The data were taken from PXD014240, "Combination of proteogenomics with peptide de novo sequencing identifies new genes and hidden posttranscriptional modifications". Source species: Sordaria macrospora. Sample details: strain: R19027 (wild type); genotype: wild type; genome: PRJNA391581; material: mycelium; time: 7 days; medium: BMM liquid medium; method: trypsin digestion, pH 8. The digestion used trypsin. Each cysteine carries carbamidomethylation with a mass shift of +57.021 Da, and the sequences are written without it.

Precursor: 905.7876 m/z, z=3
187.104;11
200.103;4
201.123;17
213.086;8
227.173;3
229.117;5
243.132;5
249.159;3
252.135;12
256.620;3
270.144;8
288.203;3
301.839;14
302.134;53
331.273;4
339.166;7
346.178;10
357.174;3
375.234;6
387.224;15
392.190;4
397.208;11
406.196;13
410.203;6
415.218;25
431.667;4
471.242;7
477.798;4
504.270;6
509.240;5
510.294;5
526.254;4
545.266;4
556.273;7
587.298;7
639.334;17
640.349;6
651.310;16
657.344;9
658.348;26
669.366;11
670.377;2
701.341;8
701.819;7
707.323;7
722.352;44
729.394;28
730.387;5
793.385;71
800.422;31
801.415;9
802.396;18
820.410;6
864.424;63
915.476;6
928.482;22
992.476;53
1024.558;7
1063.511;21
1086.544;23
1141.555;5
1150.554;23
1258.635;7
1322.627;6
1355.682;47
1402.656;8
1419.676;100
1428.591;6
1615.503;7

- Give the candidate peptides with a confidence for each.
  SVDILEYIYSLPTASAQAAAM(+15.99)ESIR [very high]

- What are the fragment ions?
  187.104: b2
200.103: internal AQ
201.123: internal SL
227.173: internal IL
229.117: internal DI
243.132: internal LE
252.135: internal PTA-H2O
270.144: internal PTA
288.203: y2
302.134: b3
357.174: internal PTAS
375.234: y3
387.224: a4
397.208: b4-H2O
406.196: internal LEY
415.218: b4
471.242: internal DILE
504.270: y4
510.294: b5-H2O
556.273: internal PTASAQ
639.334: b6-H2O
651.310: y5
657.344: b6
658.348: y6-CH4SO
701.341: y14-H2O++
722.352: y6
793.385: y7
800.422: y8-CH4SO
801.415: y16-H2O++
802.396: b7-H2O
820.410: b7
864.424: y8
915.476: b8-H2O
928.482: y9-CH4SO
992.476: y9
1063.511: y10
1086.544: y11-CH4SO
1150.554: y11
1258.635: y13-CH4SO
1322.627: y13
1355.682: y14-CH4SO
1402.656: y14-NH3
1419.676: y14